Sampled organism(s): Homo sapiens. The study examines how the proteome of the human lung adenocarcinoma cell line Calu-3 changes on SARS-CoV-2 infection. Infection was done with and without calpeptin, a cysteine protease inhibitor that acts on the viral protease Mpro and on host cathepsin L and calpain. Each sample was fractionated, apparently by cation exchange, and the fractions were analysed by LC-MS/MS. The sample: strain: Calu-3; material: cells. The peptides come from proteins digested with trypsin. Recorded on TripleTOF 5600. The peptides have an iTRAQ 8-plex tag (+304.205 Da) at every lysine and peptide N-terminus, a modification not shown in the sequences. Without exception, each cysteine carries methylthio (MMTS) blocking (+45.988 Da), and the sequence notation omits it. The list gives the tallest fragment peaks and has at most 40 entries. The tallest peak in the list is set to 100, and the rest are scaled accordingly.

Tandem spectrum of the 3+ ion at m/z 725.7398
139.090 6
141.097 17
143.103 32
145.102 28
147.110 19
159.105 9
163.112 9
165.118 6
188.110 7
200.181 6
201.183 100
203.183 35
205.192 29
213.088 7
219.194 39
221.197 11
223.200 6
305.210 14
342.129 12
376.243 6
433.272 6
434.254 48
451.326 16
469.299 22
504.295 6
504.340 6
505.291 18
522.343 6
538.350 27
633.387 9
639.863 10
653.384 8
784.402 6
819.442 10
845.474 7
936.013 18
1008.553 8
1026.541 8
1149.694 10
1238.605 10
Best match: EAKPDELMDSK (0.99)
Modified residues: only the fixed ones | Calculated mass: 2174.2021 Da | Error: -2.1 ppm | Share of listed intensity explained: 34% | Backbone bonds with an ion: 8 of 10 | Protein: Vesicle-associated membrane protein-associated protein A (VAPA, Q9P0L0) | Protein's organism: Homo sapiens | Neutral mass: 2174.198 Da
Ions assigned: 305.21 = cleaved tag | 342.13 = internal PDE | 434.25 = b1 | 451.33 = y1 | 469.30 = b3 2+ | 505.29 = b2 | 538.35 = y2 | 639.86 = b6 2+ | 653.38 = y3 | 819.44 = b9 2+ | 1008.55 = y6-H2O | 1026.54 = y6 | 1149.69 = b5 | 1238.61 = y8